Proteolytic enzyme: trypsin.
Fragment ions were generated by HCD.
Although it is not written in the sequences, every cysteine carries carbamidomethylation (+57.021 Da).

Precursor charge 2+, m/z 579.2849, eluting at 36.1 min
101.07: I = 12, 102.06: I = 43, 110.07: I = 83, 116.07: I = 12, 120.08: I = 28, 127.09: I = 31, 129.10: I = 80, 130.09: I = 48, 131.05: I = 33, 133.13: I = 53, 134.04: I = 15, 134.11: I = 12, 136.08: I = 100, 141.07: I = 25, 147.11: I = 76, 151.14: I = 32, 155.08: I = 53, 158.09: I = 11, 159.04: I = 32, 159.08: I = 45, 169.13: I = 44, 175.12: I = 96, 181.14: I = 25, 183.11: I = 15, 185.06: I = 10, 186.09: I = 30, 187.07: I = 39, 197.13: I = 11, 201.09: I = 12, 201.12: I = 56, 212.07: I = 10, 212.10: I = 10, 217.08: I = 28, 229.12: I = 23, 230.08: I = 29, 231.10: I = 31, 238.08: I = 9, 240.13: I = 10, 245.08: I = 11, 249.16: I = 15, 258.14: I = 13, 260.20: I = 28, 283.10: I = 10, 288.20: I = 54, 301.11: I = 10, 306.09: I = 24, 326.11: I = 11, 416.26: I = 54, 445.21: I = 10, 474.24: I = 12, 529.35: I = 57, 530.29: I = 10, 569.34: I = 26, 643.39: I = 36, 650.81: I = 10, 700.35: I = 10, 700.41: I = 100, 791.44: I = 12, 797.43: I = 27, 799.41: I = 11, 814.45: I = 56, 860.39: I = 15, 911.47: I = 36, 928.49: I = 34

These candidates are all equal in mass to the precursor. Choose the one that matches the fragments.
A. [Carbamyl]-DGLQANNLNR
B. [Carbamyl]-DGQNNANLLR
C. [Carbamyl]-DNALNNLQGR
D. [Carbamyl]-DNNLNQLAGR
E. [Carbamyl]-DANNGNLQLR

(E)

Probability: 99%
Explained peaks:
* 101.07 = immonium Q
* 131.05 = a1
* 158.09 = y1-NH3
* 159.04 = b1
* 175.12 = y1
* 212.07 = b2-H2O
* 230.08 = b2
* 288.20 = y2
* 326.11 = b3-H2O
* 416.26 = y3
* 529.35 = y4
* 643.39 = y5
* 700.41 = y6
* 797.43 = y7-NH3
* 814.45 = y7
* 911.47 = y8-NH3
* 928.49 = y8